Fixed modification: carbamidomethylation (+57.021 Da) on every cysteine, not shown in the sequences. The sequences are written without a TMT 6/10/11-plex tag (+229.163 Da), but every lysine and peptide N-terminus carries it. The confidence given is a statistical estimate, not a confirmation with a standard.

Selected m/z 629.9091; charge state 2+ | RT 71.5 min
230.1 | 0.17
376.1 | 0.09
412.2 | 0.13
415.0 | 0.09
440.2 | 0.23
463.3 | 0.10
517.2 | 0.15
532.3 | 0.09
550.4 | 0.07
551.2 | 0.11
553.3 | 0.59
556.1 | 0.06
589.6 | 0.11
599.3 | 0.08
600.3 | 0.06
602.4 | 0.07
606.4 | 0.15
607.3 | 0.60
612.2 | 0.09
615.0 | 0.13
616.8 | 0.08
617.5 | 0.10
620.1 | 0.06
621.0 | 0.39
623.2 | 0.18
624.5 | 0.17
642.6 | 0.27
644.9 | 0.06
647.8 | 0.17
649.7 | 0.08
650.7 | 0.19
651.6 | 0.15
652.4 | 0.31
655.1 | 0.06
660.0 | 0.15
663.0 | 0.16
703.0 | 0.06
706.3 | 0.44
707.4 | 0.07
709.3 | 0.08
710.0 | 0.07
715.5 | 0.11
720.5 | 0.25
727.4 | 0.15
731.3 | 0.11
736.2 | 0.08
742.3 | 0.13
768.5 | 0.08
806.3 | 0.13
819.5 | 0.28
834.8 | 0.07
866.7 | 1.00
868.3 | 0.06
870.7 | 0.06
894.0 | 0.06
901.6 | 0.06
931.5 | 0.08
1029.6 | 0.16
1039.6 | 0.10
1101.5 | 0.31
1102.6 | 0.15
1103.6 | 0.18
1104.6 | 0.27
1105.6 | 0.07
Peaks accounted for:
376.1	y1
412.2	a2
440.2	b2
463.3	y2
532.3	y3-H2O
550.4	y3
553.3	b3
607.3	y4
621.0	precursor-H2O 2+
652.4	b4
706.3	y5
707.4	y5 isotope
709.3	b5
819.5	y6
Interpretation: PIIVGSSK (prob. 0.99)
PTMs: only the fixed ones; Elemental formula: C52[13C]8H105N11[15N]2O15; Calculated mass: 1257.8062 Da; Mass error: -2.0 ppm; Source protein: Phosphatidylinositol-3,5-bisphosphate 3-phosphatase MTMR6 (MTMR6, Q9Y217); Protein's organism: Homo sapiens; Precursor neutral mass: 1257.804 Da; Order not fixed by the main ion series: P1-I2

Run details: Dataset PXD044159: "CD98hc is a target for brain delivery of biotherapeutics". The origin of the sample is Homo sapiens. Proteolytic enzyme: trypsin. How were the spectra acquired? On Orbitrap Fusion, using CID. MS2 resolution: low (0.5 m/z tolerance).